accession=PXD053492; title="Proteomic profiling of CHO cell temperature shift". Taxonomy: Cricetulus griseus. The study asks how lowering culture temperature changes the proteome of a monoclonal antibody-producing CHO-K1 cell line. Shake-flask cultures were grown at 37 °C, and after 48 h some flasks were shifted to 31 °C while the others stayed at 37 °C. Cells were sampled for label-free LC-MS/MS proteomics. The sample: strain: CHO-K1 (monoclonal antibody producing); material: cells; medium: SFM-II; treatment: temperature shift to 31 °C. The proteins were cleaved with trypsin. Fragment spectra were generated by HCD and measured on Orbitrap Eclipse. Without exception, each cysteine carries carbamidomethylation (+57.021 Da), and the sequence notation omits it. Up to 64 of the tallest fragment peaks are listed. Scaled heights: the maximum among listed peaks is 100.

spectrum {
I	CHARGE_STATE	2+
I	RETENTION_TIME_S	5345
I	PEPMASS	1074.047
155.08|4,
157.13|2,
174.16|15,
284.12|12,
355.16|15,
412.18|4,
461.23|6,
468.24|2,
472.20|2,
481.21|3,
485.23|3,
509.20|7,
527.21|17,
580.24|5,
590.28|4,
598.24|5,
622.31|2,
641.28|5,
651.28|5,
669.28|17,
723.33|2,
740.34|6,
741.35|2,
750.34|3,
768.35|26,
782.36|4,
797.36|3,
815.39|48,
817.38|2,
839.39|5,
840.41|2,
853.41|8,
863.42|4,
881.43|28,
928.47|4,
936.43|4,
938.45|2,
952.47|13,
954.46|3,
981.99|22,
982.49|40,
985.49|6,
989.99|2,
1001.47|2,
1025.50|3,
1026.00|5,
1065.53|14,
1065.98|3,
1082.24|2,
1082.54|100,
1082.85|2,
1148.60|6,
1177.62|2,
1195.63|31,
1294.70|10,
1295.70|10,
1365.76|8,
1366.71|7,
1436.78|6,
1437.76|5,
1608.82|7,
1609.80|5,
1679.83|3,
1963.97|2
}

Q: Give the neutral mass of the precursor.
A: Applying (m/z − 1.00728) × 2 yields 2146.079 Da.

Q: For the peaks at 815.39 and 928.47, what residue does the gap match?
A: With a residue mass of 113.08, leucine or isoleucine (L/I) matches the gap of 113.08.

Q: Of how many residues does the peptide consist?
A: Length: 22 residues.

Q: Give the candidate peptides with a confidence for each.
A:
- AIPGEAGDAAVLPGLPQEGQEK (confidence 99%)

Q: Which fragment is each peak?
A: [(461.23, "y4"), (590.28, "y5 +E"), (815.39, "y7 +PQ"), (928.47, "y8 +L"), (985.49, "y9 +G"), (1082.54, "y10 +P"), (1195.63, "y11 +L"), (1294.70, "y12 +V"), (1365.76, "y13 +A"), (1436.78, "y14 +A"), (1608.82, "y16 +GD"), (1679.83, "y17 +A"), (981.99, "y20++ +PGE"), (468.24, "b5"), (782.36, "b9"), (853.41, "b10 +A"), (952.47, "b11 +V"), (797.36, "y7-H2O"), (1177.62, "y11-H2O"), (157.13, "a2"), (1065.53, "precursor-NH3++"), (155.08, "internal PG"), (284.12, "internal PGE"), (355.16, "internal PQE"), (412.18, "internal PQEG"), (527.21, "internal PGEAGD"), (669.28, "internal PQEGQE"), (982.49, "y20++ isotope"), (1295.70, "y12 isotope")]

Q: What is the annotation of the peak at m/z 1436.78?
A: The signal at m/z 1436.78 corresponds to y14, namely the last 14 residues (AAVLPGLPQEGQEK), charge 1+.